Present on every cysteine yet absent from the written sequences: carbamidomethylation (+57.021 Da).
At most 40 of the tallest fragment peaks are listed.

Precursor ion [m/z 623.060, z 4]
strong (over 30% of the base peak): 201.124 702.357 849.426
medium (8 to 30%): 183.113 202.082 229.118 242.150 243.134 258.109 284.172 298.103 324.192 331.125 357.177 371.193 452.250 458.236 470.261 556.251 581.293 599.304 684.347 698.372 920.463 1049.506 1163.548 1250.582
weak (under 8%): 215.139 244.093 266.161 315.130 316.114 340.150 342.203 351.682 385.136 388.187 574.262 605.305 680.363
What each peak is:
ion	m/z
y2 +HK	284.172
y4 +SS	458.236
y5 +F	605.305
y6 +P	702.357
y6^2	351.682
y7 +F	849.426
y8 +A	920.463
y9 +E	1049.506
y10 +N	1163.548
y11 +S	1250.582
b2 +EV	229.118
b3 +L	342.203
b4 +Q	470.261
b5 +E	599.304
b6 +V	698.372
y2-H2O	266.161
y6-H2O	684.347
b3-H2O	324.192
b4-H2O	452.250
b5-H2O	581.293
b6-H2O	680.363
a2	201.124
internal SN	202.082
internal LE-CO	215.139
internal LQ	242.150
internal LE	243.134
internal NE	244.093
internal QE	258.109
internal EAD-H2O	298.103
internal NEA	315.130
internal EAD	316.114
internal SNE	331.125
internal QEV	357.177
internal LQE	371.193
internal PFSSH	556.251
Likeliest peptide: EVLQEVLEADLSNEAFPFSSHK, 99%
Elemental formula: C111H169N27O38 | Calculated monoisotopic mass: 2488.2122 Da | Bond coverage: 14 of 21 | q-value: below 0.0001 | Source protein: Sarcosine dehydrogenase, mitochondrial (sardh, A0A8C4NZ72) | Location: 689-710 | Precursor neutral mass: 2488.211 Da

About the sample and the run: Material from Dicentrarchus labrax was analysed. Conditions of this sample: material: liver; time: 85 days of feeding. The protein sample was treated with trypsin for digestion. The mass spectrometer used for acquisition was Q Exactive.